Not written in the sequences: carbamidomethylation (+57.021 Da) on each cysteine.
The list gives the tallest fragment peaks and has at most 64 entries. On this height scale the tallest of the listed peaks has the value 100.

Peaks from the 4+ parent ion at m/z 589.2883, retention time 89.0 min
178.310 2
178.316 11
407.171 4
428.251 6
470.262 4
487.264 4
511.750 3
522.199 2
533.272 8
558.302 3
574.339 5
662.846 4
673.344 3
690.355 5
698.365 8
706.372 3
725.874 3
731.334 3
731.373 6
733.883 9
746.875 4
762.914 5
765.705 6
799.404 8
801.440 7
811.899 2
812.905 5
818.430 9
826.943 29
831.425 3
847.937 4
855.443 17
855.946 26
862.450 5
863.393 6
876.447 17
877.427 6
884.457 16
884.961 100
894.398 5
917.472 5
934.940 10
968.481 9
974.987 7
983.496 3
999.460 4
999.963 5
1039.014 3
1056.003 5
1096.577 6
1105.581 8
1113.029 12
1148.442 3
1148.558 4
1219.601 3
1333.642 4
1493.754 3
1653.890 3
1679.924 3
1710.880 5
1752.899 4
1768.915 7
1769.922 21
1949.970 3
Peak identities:
c3 407.171
z4 487.264
z8++ 511.750
c4 522.199
z6 731.334
c12++ 731.373
z12++ 746.875
c13++ 812.905
c7 863.393
c14++ 877.427
z7 894.398
z15++ 917.472
c15++ 934.940
z16++ 974.987
c16++ 999.460
c16++ isotope 999.963
z17++ 1039.014
c17++ 1056.003
c18++ 1113.029
c10 1219.601
c11 1333.642
z12+H 1493.754
z16+H 1949.970
Putative IDs:
* NM(+15.99)QDLVEDLKNKYEDEINK | near certain
Chemical formula: C99H160N26O38S | Calculated monoisotopic mass: 2353.1108 Da | Mass error: +5.7 ppm | Explained intensity: 21% | Bonds covered: 13 of 18 | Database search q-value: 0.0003

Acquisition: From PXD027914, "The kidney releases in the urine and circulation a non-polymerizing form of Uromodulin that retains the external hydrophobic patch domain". Species of origin: Homo sapiens. Recorded for this sample: method: Orbitrap Fusion Lumos, trypsin digest, EThcD. Proteins were cut into peptides with trypsin. Fragmentation | EThcD.